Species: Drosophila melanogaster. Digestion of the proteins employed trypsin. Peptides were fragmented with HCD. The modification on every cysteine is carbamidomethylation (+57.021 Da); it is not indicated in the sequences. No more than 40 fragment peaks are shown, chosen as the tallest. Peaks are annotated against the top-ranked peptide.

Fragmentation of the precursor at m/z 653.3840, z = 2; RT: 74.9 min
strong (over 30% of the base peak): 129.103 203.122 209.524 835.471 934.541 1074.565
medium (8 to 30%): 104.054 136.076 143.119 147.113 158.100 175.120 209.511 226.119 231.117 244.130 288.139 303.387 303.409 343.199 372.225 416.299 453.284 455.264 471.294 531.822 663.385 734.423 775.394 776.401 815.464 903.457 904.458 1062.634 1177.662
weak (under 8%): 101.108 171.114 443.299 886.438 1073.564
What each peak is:
175.120,y1
663.385,y5
734.423,y6
835.471,y7
934.541,y8
1062.634,y9
531.822,y9²⁺
1177.662,y10
244.130,b2
372.225,b3
471.294,b4
226.119,b2-H2O
453.284,b4-H2O
101.108,a1
443.299,a4
343.199,int DKV
Proposed sequence: KDKVTAFIVER [99%]
Mods: none; Chemical formula: C59H100N16O17; Monoisotopic mass: 1304.7452 Da; Error: +6.3 ppm; Matched intensity: 46%; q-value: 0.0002; Measured neutral mass: 1304.753 Da; Residues whose order the peaks leave open: F7-E10